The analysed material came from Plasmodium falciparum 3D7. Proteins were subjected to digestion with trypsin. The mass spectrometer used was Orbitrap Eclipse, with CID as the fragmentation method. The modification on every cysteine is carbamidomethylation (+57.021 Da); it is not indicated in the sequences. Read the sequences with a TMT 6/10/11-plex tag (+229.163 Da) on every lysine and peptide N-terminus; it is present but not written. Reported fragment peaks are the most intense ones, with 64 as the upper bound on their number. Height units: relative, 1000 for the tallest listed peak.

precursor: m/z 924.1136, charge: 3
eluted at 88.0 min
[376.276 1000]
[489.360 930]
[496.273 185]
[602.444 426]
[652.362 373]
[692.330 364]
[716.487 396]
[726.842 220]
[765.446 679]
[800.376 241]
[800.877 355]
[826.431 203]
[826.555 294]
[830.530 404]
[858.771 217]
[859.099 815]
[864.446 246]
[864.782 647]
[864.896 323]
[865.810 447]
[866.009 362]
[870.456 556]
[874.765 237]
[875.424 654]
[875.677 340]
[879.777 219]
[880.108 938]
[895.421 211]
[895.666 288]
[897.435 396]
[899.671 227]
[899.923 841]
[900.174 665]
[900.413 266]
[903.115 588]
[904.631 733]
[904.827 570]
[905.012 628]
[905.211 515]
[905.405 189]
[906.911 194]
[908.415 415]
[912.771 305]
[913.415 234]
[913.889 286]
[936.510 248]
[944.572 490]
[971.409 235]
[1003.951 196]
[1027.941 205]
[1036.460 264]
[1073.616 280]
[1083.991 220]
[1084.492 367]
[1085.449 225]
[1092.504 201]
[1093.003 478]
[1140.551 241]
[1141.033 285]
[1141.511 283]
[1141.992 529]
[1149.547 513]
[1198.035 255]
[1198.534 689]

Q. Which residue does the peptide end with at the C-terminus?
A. Residue: lysine (K).

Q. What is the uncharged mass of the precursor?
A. 2769.319 Da, i.e. (m/z − 1.00728) × 3.

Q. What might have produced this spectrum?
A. EHGVLGNGM[+15.9949]NES[+79.9663]FENNNLIK
How sure: 99%

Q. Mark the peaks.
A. {"y1 +K": 376.276, "y2 +I": 489.360, "y3 +L": 602.444, "y4 +N": 716.487, "y5 +N": 830.530, "y6 +N": 944.572, "y7 +E": 1073.616, "b2 +EH": 496.273, "b4 +GV": 652.362, "b5 +L": 765.446, "b7 +GN": 936.510, "b11^2+": 692.330, "b14^2+ +S[+79.9663]FE": 913.889, "b19^2+": 1198.035, "b12-H3PO4^2+": 726.842, "b13-H3PO4^2+": 800.376, "b14-H3PO4^2+": 864.896, "b18-H3PO4^2+": 1092.504, "b13-H3PO4^2+ isotope": 800.877, "b18-H3PO4^2+ isotope": 1093.003, "b19^2+ isotope": 1198.534}